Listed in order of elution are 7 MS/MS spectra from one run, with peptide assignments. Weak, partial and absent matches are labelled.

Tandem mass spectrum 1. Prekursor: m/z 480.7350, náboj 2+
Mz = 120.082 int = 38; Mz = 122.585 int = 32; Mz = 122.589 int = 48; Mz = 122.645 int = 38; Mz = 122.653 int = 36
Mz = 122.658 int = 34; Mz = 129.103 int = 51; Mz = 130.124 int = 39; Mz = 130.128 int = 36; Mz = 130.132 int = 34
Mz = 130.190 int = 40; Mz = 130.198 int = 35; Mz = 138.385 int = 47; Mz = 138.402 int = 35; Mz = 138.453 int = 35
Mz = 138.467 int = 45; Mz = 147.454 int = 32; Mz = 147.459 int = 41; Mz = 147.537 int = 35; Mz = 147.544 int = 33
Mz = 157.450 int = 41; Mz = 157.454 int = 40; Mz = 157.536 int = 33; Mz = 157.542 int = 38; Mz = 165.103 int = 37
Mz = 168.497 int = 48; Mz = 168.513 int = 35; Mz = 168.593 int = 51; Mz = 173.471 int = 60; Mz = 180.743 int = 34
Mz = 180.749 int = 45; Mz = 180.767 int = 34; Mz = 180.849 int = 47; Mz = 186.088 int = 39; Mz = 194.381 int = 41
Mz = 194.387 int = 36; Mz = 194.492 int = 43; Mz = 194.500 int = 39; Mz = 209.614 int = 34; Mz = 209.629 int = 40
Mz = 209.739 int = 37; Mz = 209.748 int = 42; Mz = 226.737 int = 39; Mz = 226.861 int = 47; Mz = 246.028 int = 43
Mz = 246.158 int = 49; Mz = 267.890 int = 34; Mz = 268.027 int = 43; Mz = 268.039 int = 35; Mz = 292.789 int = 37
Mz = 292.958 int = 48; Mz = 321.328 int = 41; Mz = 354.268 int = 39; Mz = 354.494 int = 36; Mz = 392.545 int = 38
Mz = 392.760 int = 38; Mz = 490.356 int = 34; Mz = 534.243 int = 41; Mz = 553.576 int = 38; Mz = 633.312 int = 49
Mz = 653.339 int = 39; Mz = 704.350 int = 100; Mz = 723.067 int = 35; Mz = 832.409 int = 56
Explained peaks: y4 at 534.243 | y5 +V at 633.312 | y6 +A at 704.350 | y8 +GA at 832.409 | b3 +GAG at 186.088 | y1-H2O at 129.103
Rank 1: GAGAAVEEEK (very likely)
Error: -0.6 ppm | Intensity explained: 13% | Bonds covered: 5 of 9 | Protein: Large ribosomal subunit protein bL12 (rplL, Q1Q129) | Location: 60-69

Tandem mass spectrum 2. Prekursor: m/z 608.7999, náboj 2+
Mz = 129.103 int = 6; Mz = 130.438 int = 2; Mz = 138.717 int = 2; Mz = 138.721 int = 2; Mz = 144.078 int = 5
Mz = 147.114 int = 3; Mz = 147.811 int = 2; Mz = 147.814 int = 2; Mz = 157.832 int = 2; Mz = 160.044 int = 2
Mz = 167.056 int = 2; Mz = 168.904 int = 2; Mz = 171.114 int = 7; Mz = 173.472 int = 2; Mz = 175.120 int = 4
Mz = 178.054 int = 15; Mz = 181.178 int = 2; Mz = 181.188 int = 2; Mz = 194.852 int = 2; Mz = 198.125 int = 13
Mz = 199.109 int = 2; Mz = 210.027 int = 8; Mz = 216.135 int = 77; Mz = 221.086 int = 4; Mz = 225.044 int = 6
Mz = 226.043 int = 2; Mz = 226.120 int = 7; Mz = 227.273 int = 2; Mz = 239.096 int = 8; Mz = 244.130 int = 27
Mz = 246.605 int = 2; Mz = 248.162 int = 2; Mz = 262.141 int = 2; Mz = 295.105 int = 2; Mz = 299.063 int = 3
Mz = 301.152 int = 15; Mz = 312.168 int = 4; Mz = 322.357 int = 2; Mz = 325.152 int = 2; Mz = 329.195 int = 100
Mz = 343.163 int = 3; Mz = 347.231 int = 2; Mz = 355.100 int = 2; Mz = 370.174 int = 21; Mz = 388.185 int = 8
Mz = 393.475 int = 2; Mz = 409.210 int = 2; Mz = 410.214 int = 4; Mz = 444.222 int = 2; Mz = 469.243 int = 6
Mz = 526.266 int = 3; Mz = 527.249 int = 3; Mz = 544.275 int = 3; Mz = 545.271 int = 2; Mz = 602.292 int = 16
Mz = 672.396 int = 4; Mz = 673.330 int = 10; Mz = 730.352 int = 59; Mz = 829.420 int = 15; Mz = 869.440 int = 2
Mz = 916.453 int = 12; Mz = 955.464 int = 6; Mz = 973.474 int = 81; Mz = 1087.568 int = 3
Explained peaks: y1 +R at 175.120 | y3 +PG at 329.195 | y4 +D at 444.222 | y5 +T at 545.271 | y6 +G at 602.292 | y7 +A at 673.330 | y8 +G at 730.352 | y9 +V at 829.420 | y10 +S at 916.453 | y11 +G at 973.474 | b2 +(cam)-SV at 244.130 | b3 +G at 301.152 | b4 +S at 388.185 | b6 +VG at 544.275 | y3-NH3 at 312.168 | y11-H2O at 955.464 | b2-H2O at 226.120 | b4-H2O at 370.174 | b5-H2O at 469.243 | b6-H2O at 526.266 | a2 at 216.135
Rank 1: (cam)-SVGSVGAGTDPGR (likely)

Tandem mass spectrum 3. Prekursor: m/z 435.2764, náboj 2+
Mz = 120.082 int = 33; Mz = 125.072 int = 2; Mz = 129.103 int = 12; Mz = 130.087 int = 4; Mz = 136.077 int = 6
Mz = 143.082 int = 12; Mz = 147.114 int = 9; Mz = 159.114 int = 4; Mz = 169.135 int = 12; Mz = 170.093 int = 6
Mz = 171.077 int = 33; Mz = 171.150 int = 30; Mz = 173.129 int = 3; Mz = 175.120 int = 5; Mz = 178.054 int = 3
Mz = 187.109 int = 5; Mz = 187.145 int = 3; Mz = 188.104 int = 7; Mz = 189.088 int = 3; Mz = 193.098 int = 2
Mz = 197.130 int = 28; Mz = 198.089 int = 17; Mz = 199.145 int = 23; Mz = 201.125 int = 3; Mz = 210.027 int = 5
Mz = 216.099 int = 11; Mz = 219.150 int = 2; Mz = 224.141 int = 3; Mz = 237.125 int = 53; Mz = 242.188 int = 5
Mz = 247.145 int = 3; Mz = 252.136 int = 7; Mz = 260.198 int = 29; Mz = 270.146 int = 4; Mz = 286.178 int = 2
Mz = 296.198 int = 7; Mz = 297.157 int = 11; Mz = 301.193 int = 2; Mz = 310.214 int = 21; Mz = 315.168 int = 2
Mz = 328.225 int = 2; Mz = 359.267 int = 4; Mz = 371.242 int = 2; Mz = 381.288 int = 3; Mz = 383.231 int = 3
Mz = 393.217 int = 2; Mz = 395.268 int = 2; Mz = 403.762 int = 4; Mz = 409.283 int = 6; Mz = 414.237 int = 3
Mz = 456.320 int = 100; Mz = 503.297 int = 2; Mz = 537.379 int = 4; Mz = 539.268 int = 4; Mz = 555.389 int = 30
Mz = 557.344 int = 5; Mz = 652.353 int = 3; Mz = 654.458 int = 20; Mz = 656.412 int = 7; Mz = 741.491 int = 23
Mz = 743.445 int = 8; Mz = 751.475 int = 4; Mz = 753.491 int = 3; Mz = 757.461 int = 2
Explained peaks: y1 +K at 147.114 | y2 +L at 260.198 | y3 +V at 359.267 | y4 +P at 456.320 | y5 +V at 555.389 | y6 +V at 654.458 | y7 +S at 741.491 | b2 +(cam)-AS at 216.099 | b3 +V at 315.168 | b4 +V at 414.237 | y1-H2O at 129.103 | y1-NH3 at 130.087 | y2-H2O at 242.188 | b2-H2O at 198.089 | b3-H2O at 297.157 | a2 at 188.104 | int SV-CO at 159.114 | int VP-CO at 169.135 | int VV-CO at 171.150 | int SV at 187.109 | int VP at 197.130 | int VV at 199.145 | int SVV at 286.178 | int VVP at 296.198 | int PVL at 310.214 | int SVVP at 383.231 | int VVPV at 395.268 | int VPVL at 409.283
Rank 1: (cam)-ASVVPVLK (very likely)
Error: +0.1 ppm | Intensity explained: 63% | Bonds covered: 7 of 7 | Protein: C-type diheme-containing protein (KsCSTR_49500, Q1PVE1) | Location: 124-131

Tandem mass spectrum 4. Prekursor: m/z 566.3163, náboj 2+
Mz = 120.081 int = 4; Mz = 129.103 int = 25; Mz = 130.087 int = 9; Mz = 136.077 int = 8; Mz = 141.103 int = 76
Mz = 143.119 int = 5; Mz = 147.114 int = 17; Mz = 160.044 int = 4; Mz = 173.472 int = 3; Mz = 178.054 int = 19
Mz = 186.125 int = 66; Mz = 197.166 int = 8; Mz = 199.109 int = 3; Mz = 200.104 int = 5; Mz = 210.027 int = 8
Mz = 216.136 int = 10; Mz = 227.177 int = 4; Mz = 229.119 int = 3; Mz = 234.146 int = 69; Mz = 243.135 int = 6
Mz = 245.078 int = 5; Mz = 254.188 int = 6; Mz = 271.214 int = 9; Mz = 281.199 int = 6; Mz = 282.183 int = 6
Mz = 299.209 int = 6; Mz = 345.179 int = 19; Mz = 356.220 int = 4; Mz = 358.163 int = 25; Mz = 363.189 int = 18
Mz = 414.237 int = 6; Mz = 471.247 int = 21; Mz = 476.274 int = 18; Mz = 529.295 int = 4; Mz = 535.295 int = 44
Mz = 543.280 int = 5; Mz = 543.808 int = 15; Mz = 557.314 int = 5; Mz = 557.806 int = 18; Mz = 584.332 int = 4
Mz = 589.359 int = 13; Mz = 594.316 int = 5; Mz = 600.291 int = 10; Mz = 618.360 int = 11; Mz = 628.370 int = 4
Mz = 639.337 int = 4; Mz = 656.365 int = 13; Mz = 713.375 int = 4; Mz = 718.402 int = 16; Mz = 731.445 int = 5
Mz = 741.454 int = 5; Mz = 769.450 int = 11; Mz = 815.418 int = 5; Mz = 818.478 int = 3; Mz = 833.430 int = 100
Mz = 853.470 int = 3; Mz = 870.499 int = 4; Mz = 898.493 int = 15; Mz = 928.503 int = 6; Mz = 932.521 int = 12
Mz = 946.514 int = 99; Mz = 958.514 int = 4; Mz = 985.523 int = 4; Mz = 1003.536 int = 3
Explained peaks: y1 +K at 147.114 | y2 +S at 234.146 | y3 +E at 363.189 | y4 +L at 476.274 | y5 +L at 589.359 | y6 +E at 718.402 | y7 +D at 833.430 | y8 +L at 946.514 | b1 +(cam)-K at 186.125 | b2 +L at 299.209 | b3 +D at 414.237 | b4 +E at 543.280 | b5 +L at 656.365 | b6 +L at 769.450 | b7 +E at 898.493 | b8 +S at 985.523 | y1-H2O at 129.103 | y1-NH3 at 130.087 | y2-H2O at 216.136 | y3-H2O at 345.179 | y7-H2O at 815.418 | y8-H2O at 928.503 | b2-H2O at 281.199 | b2-NH3 at 282.183 | b5-NH3 at 639.337 | a2 at 271.214 | a5 at 628.370 | a6 at 741.454 | a7 at 870.499 | parent-H2O^2 at 557.314 | parent-NH3^2 at 557.806 | int LL at 227.177 | int LD at 229.119 | int EL at 243.135 | int DE at 245.078 | int ELL at 356.220 | int LDE at 358.163 | int LDEL at 471.247
Rank 1: (cam)-KLDELLESK (likely) / K(cam)LDELLESK (long shot)
Protein: Putative hydroxylamine oxidoreductase hao (hao, Q1Q5N7) | Location: 541-549

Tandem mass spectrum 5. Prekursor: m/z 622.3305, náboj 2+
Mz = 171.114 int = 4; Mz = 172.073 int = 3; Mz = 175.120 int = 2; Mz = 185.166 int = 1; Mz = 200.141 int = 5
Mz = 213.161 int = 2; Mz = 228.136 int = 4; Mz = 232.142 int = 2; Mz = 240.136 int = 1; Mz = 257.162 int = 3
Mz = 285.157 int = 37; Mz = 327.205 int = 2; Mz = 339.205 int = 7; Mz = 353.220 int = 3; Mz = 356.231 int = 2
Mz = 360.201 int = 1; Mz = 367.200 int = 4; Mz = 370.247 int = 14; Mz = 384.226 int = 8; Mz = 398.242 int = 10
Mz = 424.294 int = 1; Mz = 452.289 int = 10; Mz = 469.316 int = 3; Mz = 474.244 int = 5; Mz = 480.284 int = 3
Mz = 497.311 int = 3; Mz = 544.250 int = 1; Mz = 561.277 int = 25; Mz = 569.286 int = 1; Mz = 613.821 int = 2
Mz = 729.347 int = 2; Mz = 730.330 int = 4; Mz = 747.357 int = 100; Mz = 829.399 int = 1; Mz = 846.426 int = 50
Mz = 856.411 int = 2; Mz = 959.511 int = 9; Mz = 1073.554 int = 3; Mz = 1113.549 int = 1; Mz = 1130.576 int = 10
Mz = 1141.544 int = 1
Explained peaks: y1 +R at 175.120 | y2 +G at 232.142 | y3 +Q at 360.201 | y4 +N at 474.244 | y5 +S at 561.277 | y6 +W at 747.357 | y7 +V at 846.426 | y8 +L at 959.511 | y9 +N at 1073.554 | y10 +G at 1130.576 | b2 +IG at 171.114 | b3 +N at 285.157 | b4 +L at 398.242 | b5 +V at 497.311 | y5-NH3 at 544.250 | y6-H2O at 729.347 | y6-NH3 at 730.330 | y7-NH3 at 829.399 | y10-NH3 at 1113.549 | b5-NH3 at 480.284 | a3 at 257.162 | a4 at 370.247 | a5 at 469.316 | parent-NH3^2 at 613.821 | int GN at 172.073 | int LV-CO at 185.166 | int NL-CO at 200.141 | int LV at 213.161 | int NL at 228.136 | int NLV at 327.205 | int GNLV at 384.226
Rank 1: IGNLVWSNQGR (near certain)
Error: -0.4 ppm | Intensity explained: 91% | Bonds covered: 10 of 10

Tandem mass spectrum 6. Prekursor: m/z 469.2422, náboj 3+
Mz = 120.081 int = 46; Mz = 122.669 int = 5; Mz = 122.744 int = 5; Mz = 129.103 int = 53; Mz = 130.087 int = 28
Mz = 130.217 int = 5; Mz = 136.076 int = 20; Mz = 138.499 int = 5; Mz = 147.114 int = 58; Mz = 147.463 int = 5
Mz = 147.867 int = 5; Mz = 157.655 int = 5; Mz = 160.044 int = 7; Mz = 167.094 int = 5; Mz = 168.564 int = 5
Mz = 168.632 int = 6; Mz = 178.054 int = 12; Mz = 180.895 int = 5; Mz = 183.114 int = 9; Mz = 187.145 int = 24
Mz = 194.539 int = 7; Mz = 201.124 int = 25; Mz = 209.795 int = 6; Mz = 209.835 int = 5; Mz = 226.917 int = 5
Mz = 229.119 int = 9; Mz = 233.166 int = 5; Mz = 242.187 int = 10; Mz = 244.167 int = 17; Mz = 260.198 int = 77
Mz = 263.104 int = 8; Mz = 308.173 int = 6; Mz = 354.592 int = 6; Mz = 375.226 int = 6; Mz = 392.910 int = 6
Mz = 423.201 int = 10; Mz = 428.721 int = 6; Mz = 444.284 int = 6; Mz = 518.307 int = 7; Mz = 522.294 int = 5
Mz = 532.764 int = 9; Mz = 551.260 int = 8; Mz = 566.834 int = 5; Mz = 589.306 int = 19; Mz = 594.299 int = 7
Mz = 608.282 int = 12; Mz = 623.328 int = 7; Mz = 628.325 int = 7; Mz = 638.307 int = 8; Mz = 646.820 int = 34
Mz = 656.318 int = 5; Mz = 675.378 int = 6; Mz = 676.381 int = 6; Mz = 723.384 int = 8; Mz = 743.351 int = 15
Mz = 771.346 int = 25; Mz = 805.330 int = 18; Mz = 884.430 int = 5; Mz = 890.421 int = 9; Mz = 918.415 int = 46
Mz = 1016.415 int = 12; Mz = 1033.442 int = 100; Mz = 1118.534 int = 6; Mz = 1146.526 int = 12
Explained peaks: y1 +K at 147.114 | y2 +L at 260.198 | y3 +D at 375.226 | y4 +F at 522.294 | y8^2 at 532.764 | y9^2 +I at 589.306 | y10^2 +D at 646.820 | b2 +ID at 229.119 | b7 at 884.430 | b9 +FD at 1146.526 | y1-H2O at 129.103 | y1-NH3 at 130.087 | y2-H2O at 242.187 | y10-NH3^2 at 638.307 | a2 at 201.124 | a9 at 1118.534 | int DIH(cam) at 423.201 | int DIH(cam)Q at 551.260 | imm(F) at 120.081 | imm(Y) at 136.076
Rank 1: IDIH(cam)QGYFDLK (likely)

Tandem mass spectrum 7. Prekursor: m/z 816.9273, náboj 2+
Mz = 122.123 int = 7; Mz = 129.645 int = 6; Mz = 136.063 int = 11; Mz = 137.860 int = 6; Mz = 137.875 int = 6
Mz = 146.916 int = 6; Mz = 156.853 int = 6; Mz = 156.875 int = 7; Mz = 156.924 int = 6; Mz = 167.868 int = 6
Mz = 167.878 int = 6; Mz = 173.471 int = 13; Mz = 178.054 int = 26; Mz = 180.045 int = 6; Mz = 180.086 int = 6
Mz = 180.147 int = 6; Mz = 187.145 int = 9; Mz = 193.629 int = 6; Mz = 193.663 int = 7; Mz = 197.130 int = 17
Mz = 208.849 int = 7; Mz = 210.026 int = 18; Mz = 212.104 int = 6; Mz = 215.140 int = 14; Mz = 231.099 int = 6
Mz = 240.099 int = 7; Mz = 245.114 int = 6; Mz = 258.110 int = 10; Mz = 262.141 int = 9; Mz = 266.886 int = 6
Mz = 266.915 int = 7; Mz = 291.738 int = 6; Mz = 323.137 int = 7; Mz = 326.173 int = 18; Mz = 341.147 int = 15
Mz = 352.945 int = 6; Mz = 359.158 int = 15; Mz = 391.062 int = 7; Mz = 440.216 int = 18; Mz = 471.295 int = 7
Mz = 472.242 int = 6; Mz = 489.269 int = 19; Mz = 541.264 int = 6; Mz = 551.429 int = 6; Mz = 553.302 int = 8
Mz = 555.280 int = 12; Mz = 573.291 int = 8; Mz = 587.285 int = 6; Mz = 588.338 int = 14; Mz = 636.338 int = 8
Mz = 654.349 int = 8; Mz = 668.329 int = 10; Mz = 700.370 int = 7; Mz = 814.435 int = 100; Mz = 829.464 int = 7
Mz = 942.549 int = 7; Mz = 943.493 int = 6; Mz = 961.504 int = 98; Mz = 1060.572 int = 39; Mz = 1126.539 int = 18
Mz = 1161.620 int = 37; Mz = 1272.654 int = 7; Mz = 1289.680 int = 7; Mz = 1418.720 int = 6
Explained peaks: y2 +DK at 262.141 | y4 +NI at 489.269 | y5 +V at 588.338 | y7 +PE at 814.435 | y8 +F at 961.504 | y9 +V at 1060.572 | y10 +T at 1161.620 | y11 +Q at 1289.680 | y12 +E at 1418.720 | b2 +LT at 215.140 | b4 +EQ at 472.242 | b5 +T at 573.291 | y2-NH3 at 245.114 | y8-H2O at 943.493 | y11-NH3 at 1272.654 | y11-H2O^2 at 636.338 | b2-H2O at 197.130 | b3-H2O at 326.173 | b5-H2O at 555.280 | b6-H2O at 654.349 | a2 at 187.145 | int TE at 231.099 | int EQ-H2O at 240.099 | int EQ at 258.110 | int TEQ-H2O at 341.147 | int TEQ at 359.158 | int PEVN at 440.216 | int PEVNI at 553.302 | int PEVNID at 668.329
Rank 1: LTEQTVFPEVNIDK (near certain)
Error: -0.4 ppm | Intensity explained: 66% | Bonds covered: 9 of 13 | Protein: Large ribosomal subunit protein uL5 (rplE, Q1Q145) | Location: 140-153

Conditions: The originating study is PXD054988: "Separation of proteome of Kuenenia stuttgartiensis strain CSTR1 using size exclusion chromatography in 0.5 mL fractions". The analysed material came from Candidatus Kuenenia stuttgartensis. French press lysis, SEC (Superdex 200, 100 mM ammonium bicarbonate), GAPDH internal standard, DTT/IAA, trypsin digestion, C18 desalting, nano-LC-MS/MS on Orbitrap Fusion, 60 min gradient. Recorded for this sample: run type: fraction series; strain: CSTR1; material: cell extract; extract: size exclusion fraction F4 (0.5 mL); fraction: F4. For digestion, trypsin was used. Mass spectrometer Orbitrap Fusion, fragmentation HCD.